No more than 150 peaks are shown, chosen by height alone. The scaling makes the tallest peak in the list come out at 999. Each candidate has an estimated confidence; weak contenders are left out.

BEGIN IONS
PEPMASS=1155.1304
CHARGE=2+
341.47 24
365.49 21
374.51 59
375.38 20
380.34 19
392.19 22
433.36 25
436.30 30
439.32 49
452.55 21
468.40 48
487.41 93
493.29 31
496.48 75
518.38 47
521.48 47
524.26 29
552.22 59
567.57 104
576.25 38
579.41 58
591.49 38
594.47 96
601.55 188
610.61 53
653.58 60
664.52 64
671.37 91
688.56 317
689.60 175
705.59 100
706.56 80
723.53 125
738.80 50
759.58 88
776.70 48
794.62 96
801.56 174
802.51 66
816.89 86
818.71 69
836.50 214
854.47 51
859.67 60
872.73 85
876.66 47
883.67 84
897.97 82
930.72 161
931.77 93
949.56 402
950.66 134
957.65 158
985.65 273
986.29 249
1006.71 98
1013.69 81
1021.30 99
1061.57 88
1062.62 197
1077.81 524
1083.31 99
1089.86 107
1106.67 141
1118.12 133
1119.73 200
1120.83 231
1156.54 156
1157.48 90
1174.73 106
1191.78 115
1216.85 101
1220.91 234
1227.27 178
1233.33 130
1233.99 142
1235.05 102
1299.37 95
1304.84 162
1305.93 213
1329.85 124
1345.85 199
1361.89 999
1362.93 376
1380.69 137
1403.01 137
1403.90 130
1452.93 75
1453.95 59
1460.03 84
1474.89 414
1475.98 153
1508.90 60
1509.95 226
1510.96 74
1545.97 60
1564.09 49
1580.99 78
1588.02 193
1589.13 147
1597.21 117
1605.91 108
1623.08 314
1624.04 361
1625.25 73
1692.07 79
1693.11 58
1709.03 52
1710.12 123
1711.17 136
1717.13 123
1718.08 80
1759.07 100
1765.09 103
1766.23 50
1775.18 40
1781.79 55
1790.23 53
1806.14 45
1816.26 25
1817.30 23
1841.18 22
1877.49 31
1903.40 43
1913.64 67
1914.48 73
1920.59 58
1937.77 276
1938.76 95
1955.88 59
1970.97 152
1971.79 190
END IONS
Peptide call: NLAGPVEIIGNIM(+57.02)EISNLLNK
Match probability: 0.65
Runners-up: NLAGPVEIIGNIME(+57.02)ISNLLNK (prob. 0.10)
Peak assignments for the first candidate: y3 (374.51), y4 (487.41), y5 (601.55), y6 (688.56), y7 (801.56), y8 (930.72), y11 (1345.85), y12 (1403.01), b8 (794.62), b12 (1191.78), b14 (1508.90), b16 (1709.03), b5-17 (436.30), b7-17 (664.52), b8-18 (776.70), b12-17 (1174.73), b13-18 (1361.89), b16-17 (1692.07), b17-17 (1806.14), a7 (653.58), y3 13C (375.38), y6 13C (689.60), y7 13C (802.51), y8 13C (931.77), b13-18 13C (1362.93), y12 13C (1403.90), b16-17 13C (1693.11)

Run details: Source organism: Homo sapiens. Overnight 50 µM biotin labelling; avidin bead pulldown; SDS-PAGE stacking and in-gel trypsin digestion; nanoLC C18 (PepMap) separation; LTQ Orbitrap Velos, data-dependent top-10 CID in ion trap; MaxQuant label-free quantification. Experimental condition: strain: MDA-MB-231; material: cells; extract: avidin pulldown of biotinylated proteins. Digestion was done with trypsin. What were the spectra measured on? LTQ Orbitrap Velos. Fragment masses are of low resolution, good to about 0.5 m/z.